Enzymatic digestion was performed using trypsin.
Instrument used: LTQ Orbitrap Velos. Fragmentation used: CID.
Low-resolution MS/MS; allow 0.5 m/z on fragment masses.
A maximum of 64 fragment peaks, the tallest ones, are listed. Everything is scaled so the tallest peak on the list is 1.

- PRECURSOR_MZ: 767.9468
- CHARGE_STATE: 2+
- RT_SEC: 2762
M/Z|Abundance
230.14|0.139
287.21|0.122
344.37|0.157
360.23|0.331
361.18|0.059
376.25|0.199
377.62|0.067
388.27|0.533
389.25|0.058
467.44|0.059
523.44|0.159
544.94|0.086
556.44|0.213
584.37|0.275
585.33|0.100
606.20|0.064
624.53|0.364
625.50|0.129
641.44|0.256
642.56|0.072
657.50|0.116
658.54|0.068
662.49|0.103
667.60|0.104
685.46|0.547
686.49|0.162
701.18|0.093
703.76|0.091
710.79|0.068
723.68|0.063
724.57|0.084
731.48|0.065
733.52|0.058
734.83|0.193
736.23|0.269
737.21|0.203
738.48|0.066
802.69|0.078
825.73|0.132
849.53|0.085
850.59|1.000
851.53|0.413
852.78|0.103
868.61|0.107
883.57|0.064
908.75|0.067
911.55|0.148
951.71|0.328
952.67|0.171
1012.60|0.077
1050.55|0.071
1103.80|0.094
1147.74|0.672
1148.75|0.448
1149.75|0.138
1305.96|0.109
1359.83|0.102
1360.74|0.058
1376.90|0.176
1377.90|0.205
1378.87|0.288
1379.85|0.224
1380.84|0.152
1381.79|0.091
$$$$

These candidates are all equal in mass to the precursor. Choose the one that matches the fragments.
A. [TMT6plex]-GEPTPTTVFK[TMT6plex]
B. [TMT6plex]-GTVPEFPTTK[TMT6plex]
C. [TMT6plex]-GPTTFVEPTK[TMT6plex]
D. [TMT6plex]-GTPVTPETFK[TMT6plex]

Chosen: D ([TMT6plex]-GTPVTPETFK[TMT6plex]).

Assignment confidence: very high
Peaks accounted for: y(1) (376.25), y(2) (523.44), y(3) (624.53), y(5) (850.59), y(6) (951.71), y(7) (1050.55), y(8) (1147.74), b(1) (287.21), b(2) (388.27), b(4) (584.37), b(5) (685.46), b(7) (911.55), b(8) (1012.60), b(3)-H2O (467.44), a(2) (360.23), a(4) (556.44), a(5) (657.50), a(7) (883.57), b(2) iso1 (389.25), b(4) iso1 (585.33), y(3) iso1 (625.50), b(5) iso1 (686.49), y(5) iso1 (851.53), y(6) iso1 (952.67), y(8) iso1 (1148.75)